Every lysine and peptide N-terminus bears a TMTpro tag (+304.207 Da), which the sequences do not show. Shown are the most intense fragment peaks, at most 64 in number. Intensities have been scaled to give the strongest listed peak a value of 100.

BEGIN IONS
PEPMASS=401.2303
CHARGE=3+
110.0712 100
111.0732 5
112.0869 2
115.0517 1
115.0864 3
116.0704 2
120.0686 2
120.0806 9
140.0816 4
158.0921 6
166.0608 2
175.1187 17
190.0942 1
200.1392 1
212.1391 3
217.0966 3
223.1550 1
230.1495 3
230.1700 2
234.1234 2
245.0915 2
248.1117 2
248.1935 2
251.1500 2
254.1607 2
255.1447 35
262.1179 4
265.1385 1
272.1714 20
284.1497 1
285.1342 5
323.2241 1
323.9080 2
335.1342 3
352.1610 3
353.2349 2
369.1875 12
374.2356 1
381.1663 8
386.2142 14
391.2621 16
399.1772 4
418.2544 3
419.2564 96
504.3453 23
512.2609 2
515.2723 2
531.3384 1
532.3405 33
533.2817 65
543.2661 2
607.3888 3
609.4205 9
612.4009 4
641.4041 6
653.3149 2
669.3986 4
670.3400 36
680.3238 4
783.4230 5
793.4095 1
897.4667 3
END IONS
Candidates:
#1 NIHFNPR, probability 50%
#2 NLHFNPR, probability 50%
Precursor neutral mass: 1200.669 Da
Assignments for the leading candidate: 175.1187: y1, 272.1714: y2, 386.2142: y3, 533.2817: y4, 670.3400: y5, 783.4230: y6, 419.2564: b1, 532.3405: b2, 669.3986: b3, 158.0921: y1-17, 254.1607: y2-18, 255.1447: y2-17, 369.1875: y3-17, 515.2723: y4-18, 653.3149: y5-17, 391.2621: a1, 504.3453: a2, 641.4041: a3, 223.1550: int(IH-28), 234.1234: int(FN-28), 251.1500: int(IH), 262.1179: int(FN), 285.1342: int(HF), 399.1772: int(HFN), 512.2609: int(IHFN), 110.0712: imm(H), 112.0869: imm(R-17), 120.0806: imm(F), 111.0732: imm(H)+i

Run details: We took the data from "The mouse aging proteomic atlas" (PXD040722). The sample was obtained from Mus musculus. Recorded for this sample: strain: C57BL/6J; genotype: wild type; mixed in run: ages 6, 15, 24 and 30 months. Proteolysis: trypsin. The spectra were recorded on Orbitrap Fusion Lumos.